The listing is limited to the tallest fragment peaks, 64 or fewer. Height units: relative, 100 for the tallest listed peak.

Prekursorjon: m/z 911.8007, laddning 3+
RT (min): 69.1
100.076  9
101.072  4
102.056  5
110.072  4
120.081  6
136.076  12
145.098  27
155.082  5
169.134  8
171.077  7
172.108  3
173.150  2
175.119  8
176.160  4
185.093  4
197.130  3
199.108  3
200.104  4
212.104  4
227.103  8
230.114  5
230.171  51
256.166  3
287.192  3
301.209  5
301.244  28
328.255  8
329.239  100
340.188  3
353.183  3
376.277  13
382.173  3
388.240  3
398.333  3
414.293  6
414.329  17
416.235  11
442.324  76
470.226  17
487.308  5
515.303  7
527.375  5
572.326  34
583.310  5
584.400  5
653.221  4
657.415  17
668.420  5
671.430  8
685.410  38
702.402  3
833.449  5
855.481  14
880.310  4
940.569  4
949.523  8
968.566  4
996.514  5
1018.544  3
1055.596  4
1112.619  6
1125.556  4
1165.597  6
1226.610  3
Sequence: [+229.1629]-AILGSYDSELTQTEYSTQLTQR [high, 90%]
Modified residues: a TMT 6/10/11-plex tag on the N-terminus | Molecular formula: C115[13C]4H190N29[15N]O43 | Calculated monoisotopic mass: 2732.3708 Da | Precursor mass error: +3.5 ppm | Explained intensity: 21% | Species: Mus musculus
Fragment ions:
100.076  9 "unknown"
101.072  4 "imm. Q"
102.056  5 "imm. E"
110.072  4 "unknown"
120.081  6 "unknown"
136.076  12 "imm. Y"
145.098  27 "unknown"
155.082  5 "unknown"
169.134  8 "unknown"
171.077  7 "unknown"
172.108  3 "unknown"
173.150  2 "unknown"
175.119  8 "y1"
176.160  4 "unknown"
185.093  4 "unknown"
197.130  3 "unknown"
199.108  3 "unknown"
200.104  4 "unknown"
212.104  4 "unknown"
227.103  8 "unknown"
230.114  5 "unknown"
230.171  51 "whole tag"
256.166  3 "unknown"
287.192  3 "unknown"
301.209  5 "b1"
301.244  28 "unknown"
328.255  8 "unknown"
329.239  100 "unknown"
340.188  3 "unknown"
353.183  3 "unknown"
376.277  13 "unknown"
382.173  3 "unknown"
388.240  3 "unknown"
398.333  3 "unknown"
414.293  6 "b2"
414.329  17 "unknown"
416.235  11 "unknown"
442.324  76 "unknown"
470.226  17 "unknown"
487.308  5 "unknown"
515.303  7 "unknown"
527.375  5 "b3"
572.326  34 "unknown"
583.310  5 "unknown"
584.400  5 "b4"
653.221  4 "unknown"
657.415  17 "unknown"
668.420  5 "unknown"
671.430  8 "b5"
685.410  38 "unknown"
702.402  3 "unknown"
833.449  5 "y7"
855.481  14 "unknown"
880.310  4 "unknown"
940.569  4 "unknown"
949.523  8 "b7"
968.566  4 "unknown"
996.514  5 "y8"
1018.544  3 "b8-18"
1055.596  4 "unknown"
1112.619  6 "unknown"
1125.556  4 "y9"
1165.597  6 "b9"
1226.610  3 "y10"

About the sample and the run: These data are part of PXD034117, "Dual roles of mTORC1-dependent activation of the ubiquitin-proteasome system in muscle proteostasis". Organism(s): Mus musculus. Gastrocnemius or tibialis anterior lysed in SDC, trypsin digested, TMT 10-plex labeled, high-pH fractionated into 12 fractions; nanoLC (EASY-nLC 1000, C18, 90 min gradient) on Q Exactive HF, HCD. Sample conditions: material: skeletal muscle. For digestion, trypsin was used. The instrument used was Q Exactive HF.